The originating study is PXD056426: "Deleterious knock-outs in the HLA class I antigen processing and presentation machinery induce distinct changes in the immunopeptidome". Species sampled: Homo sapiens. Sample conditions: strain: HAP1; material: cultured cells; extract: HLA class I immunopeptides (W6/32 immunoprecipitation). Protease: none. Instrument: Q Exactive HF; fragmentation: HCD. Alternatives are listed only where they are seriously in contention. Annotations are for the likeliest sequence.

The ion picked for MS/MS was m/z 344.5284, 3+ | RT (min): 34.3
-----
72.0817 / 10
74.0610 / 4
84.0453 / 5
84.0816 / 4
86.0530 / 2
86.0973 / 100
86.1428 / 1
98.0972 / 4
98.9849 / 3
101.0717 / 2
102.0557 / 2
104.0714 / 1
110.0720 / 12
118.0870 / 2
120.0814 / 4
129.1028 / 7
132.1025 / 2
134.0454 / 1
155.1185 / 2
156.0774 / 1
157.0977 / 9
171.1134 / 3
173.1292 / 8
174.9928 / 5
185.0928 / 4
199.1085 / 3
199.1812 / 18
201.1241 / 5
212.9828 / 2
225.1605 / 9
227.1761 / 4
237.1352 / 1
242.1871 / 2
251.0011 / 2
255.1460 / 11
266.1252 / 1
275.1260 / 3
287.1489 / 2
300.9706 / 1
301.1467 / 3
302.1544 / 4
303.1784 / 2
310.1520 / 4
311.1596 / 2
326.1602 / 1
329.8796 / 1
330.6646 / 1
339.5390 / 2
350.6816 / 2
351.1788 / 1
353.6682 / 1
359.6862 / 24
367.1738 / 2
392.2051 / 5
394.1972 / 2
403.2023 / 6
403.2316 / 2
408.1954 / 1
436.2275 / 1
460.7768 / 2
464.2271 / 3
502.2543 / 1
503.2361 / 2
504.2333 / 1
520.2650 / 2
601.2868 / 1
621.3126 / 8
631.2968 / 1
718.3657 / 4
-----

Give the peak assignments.
72.08 V immonium | 74.06 T immonium | 84.05 Q-17 immonium | 86.10 L/I immonium | 101.07 Q immonium | 110.07 H immonium | 118.09 y1 | 157.10 int. SP-28 | 171.11 int. PT-28 | 173.13 int. LS-28 | 185.09 int. SP | 199.11 int. PT | 199.18 a2 | 201.12 int. LS | 227.18 b2 | 237.14 y2-18 | 255.15 y2 | 266.13 int. QH | 275.13 int. HH | 302.15 y5-18^2 | 311.16 y5^2 | 350.68 y6-18^2 | 359.69 y6^2 | 367.17 int. TQH | 392.21 y3 | 394.20 y7-18^2 | 403.20 y7^2 | 464.23 int. PTQH | 502.25 y4-18 | 503.24 y4-17 | 504.23 int. TQHH | 520.27 y4 | 601.29 int. PTQHH | 621.31 y5 | 718.37 y6

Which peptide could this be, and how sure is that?
LLSPTQHHV
Certainty: secure